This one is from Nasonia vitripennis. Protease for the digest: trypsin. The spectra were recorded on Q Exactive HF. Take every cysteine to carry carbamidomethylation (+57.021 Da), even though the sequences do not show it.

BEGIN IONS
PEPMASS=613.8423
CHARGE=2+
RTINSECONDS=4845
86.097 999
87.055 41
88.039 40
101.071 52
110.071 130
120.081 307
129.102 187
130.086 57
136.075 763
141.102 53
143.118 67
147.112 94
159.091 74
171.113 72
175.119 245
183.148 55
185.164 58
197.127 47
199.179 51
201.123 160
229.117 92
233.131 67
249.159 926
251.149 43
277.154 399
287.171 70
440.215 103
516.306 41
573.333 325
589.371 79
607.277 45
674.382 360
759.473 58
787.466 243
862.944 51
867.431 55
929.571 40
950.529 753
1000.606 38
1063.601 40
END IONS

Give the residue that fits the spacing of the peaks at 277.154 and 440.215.
Measured gap 163.061 versus residue mass 163.063: a match to tyrosine (Y).

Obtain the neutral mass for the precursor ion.
1225.670 Da, obtained as 2 × (m/z − 1.00728).

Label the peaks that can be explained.
175.119 is y1 +R, 573.333 is y5, 287.171 is y5 2+, 674.382 is y6 +T, 787.466 is y7 +L, 950.529 is y8 +Y, 277.154 is b2 +YI, 440.215 is b3 +Y, 249.159 is a2, 143.118 is internal GL-CO, 171.113 is internal GL, 201.123 is internal LD-CO, 229.117 is internal LD, 86.097 is imm. L/I, 88.039 is imm. D, 136.075 is imm. Y

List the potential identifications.
YIYLTGLLDR (99%)

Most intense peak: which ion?
m/z 86.097 is due to imm. L/I, that is, the immonium ion of leucine or isoleucine.